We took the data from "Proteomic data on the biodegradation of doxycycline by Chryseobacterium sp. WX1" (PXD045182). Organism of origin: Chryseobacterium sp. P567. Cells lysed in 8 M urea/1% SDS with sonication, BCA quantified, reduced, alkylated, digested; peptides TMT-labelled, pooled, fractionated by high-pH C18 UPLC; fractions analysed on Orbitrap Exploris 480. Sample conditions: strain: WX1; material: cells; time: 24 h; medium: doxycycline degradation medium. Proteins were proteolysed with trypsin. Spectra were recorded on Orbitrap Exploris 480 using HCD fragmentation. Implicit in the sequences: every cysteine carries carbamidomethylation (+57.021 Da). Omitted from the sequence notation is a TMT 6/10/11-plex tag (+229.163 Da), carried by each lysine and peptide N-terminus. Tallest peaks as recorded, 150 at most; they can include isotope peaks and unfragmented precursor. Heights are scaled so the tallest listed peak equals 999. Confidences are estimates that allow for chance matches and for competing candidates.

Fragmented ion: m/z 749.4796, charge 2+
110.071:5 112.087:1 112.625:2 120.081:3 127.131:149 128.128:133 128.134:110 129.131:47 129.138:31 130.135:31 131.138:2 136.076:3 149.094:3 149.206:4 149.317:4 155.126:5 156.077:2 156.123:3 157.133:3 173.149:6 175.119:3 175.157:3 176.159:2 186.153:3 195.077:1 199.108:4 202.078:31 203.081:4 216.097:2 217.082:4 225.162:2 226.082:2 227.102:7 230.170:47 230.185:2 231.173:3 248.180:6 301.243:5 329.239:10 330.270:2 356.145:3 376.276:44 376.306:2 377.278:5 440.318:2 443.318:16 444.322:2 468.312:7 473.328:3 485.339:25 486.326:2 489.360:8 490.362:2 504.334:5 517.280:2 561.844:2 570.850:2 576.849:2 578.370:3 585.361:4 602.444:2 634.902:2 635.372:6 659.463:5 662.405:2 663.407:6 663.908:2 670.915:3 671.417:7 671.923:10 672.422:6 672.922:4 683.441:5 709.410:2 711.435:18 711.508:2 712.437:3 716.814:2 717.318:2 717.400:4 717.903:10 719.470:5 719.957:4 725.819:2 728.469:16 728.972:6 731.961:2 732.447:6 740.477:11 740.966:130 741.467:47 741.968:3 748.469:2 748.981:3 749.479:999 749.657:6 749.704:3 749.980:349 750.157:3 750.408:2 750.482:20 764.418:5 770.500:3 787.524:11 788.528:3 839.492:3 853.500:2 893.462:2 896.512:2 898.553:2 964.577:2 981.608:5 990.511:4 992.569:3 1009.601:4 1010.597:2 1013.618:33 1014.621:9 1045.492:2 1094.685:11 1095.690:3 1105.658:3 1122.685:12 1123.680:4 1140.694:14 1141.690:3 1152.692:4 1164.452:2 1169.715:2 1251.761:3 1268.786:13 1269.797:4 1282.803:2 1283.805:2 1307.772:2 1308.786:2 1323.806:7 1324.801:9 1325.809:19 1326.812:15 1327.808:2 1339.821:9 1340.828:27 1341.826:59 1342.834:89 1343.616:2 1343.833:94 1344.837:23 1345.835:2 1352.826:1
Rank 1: VRPEQGLLK
Confidence: firm, 99%
Modified residues: only the fixed ones; Elemental formula: C62[13C]8H122N16[15N]2O17; Share of listed intensity explained: 77%; Bond coverage: 7 of 8
Annotated peaks:
Imm-R-NH3 112.09
reporter ion 127.13
reporter ion 128.13
reporter ion 128.13
reporter ion 129.13
reporter ion 129.14
reporter ion 130.14
reporter ion 131.14
intact tag 230.17
intact tag M+1 231.17
a1+ 301.24
b1+ 329.24
y1+ 376.28
y1+ M+1 377.28
b2-NH3+ 468.31
b2+ 485.34
y2+ 489.36
y2+ M+1 490.36
b8++ 561.84
y8-NH3++ 576.85
y8++ 585.36
y3+ 602.44
y4+ 659.46
a4+ 683.44
b4+ 711.44
b4+ M+1 712.44
p-H2O++ 740.48
p-NH3++ 740.97
p-NH3++ M+1 741.47
p-NH3++ M+2 741.97
p++ 749.48
p++ M+1 749.98
p++ M+2 750.48
y5-NH3+ 770.50
y5+ 787.52
y5+ M+1 788.53
b5+ 839.49
b6+ 896.51
y6-H2O+ 898.55
a7+ 981.61
b7-NH3+ 992.57
b7+ 1009.60
b7+ M+1 1010.60
y7+ 1013.62
y7+ M+1 1014.62
a8+ 1094.69
a8+ M+1 1095.69
b8-NH3+ 1105.66
b8+ 1122.69
b8+ M+1 1123.68
y8-NH3+ 1152.69
y8+ 1169.72